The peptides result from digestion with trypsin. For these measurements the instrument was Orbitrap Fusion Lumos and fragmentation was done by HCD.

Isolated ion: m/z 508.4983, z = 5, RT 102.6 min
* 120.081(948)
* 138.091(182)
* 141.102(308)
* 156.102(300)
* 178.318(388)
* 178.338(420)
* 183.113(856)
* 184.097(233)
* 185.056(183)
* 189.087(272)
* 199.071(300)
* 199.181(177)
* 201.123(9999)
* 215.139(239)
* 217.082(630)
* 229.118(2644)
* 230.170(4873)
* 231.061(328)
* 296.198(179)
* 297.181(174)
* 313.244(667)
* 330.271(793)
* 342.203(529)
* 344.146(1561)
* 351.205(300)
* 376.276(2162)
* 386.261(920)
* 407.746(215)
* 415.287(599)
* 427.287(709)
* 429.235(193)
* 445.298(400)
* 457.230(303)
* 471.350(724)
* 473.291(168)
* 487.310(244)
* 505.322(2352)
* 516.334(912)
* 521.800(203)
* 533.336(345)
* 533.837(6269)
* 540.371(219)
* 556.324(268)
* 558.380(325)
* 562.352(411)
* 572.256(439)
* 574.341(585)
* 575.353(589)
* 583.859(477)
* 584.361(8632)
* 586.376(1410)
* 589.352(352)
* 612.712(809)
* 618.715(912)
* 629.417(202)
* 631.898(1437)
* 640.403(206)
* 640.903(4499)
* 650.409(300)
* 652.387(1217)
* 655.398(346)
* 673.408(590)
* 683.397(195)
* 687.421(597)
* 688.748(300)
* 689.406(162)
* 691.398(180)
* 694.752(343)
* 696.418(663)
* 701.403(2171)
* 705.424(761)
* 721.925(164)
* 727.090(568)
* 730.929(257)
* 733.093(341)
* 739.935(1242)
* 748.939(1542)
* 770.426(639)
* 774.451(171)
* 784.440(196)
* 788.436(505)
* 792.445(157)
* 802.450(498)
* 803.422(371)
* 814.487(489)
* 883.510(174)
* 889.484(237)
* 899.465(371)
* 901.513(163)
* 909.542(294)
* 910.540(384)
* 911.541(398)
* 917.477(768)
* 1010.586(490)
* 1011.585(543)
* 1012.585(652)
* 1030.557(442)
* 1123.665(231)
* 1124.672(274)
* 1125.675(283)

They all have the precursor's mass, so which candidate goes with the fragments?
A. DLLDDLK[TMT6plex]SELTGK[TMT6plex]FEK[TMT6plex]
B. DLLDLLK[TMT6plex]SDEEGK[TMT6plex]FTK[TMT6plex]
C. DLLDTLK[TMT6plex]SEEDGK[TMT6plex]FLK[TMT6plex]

Option A.

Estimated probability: 99%
Ion assignments:
mz,ion
120.081,F immonium
189.087,int SE-CO
199.071,int SE-H2O
201.123,a2
215.139,int LT
217.082,int SE
229.118,b2
230.170,tag ion
231.061,int DD
342.203,b3
344.146,int LDD
376.276,y1
415.287,int GK[TMT6plex]
427.287,int K[TMT6plex]S-H2O
429.235,a4
445.298,int K[TMT6plex]S
457.230,b4
471.350,int LK[TMT6plex]
487.310,y2-H2O
505.322,y2
516.334,int TGK[TMT6plex]
521.800,b7++
533.837,y5++
540.371,int LK[TMT6plex]S-H2O
558.380,int LK[TMT6plex]S
562.352,int GK[TMT6plex]F
572.256,b5
574.341,int K[TMT6plex]SE
575.353,y6-H2O++
584.361,y6++
586.376,int DLK[TMT6plex]
618.715,y10+++
629.417,int LTGK[TMT6plex]
631.898,y7-H2O++
640.903,y7++
652.387,y3
673.408,int DLK[TMT6plex]S
687.421,int LK[TMT6plex]SE
691.398,int GK[TMT6plex]FE
694.752,y12+++
696.418,y8-H2O++
701.403,int DDLK[TMT6plex]
705.424,y8++
733.093,y13+++
739.935,y9-H2O++
748.939,y9++